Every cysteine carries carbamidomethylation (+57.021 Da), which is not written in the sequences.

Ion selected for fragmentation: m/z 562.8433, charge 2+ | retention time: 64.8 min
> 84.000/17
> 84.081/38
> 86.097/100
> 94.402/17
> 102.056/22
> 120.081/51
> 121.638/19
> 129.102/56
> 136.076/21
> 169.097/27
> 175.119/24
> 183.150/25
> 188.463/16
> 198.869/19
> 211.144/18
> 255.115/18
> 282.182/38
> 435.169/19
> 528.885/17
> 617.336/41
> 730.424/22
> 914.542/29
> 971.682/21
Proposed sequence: LPALLSNLAGR
Reliability: 99%
Mods: none
Calculated mass: 1123.6713 Da
Error: +0.6 ppm
Bond coverage: 5 of 10
Neutral mass: 1123.672 Da
Fragment assignments:
86.097  immonium L/I
169.097  PA internal
175.119  y1+
183.150  a2+
211.144  b2+
282.182  b3+
617.336  y6+
730.424  y7+
914.542  y9+

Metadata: The material is from Aspergillus brasiliensis CBS 101740. Experimental condition: strain: CBS 101740; material: conidia; treatment: untreated control; dose: 0 J/cm2. Proteins were subjected to digestion with trypsin. Analysis was carried out on Q Exactive HF.